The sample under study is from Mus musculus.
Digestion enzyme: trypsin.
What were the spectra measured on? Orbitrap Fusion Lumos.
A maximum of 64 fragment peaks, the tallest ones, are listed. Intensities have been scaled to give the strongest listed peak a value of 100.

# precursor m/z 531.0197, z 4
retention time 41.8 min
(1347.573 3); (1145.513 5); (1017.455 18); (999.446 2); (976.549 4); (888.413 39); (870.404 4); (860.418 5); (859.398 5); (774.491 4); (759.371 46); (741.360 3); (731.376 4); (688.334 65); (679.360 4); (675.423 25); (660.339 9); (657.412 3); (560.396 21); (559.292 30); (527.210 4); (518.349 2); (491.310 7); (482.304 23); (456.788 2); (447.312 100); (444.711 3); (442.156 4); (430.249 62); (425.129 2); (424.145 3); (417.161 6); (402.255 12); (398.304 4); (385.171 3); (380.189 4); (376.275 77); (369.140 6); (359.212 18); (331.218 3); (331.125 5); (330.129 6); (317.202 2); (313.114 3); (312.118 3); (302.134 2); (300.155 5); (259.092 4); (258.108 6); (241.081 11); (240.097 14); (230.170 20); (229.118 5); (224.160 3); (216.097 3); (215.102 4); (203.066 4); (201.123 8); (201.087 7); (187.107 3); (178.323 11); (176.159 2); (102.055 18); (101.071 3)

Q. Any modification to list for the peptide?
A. Yes, the peptide is modified: a TMT 6/10/11-plex tag on the N-terminus, deamidation on Q1 and a TMT 6/10/11-plex tag on K15.

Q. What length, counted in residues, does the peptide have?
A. 15 residues.

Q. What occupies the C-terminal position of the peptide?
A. Lysine (K).

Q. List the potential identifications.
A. (tmt)-Q(deam)AEEAEEQANTNLSK(tmt)
Conf.: 0.99

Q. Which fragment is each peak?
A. 376.275: y1 +K(tmt) | 359.212: b1 +(tmt)-Q(deam) | 430.249: b2 +A | 559.292: b3 +E | 688.334: b4 +E | 759.371: b5 +A | 888.413: b6 +E | 1017.455: b7 +E | 1145.513: b8 +Q | 741.360: b5-18 | 870.404: b6-18 | 999.446: b7-18 | 331.218: a1 | 402.255: a2 | 660.339: a4 | 731.376: a5 | 860.418: a6 | 201.087: internal AE | 201.123: internal LS | 216.097: internal NT | 240.097: internal EQ-18 | 241.081: internal EE-18 | 258.108: internal EQ | 259.092: internal EE | 312.118: internal AEE-18 | 330.129: internal AEE | 101.071: Q immonium | 102.055: E immonium | 230.170: intact tag

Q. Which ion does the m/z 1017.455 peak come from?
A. m/z 1017.455 corresponds to b7, i.e. the first 7 residues (QAEEAEE), charge 1+.

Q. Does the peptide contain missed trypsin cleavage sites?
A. No site was missed.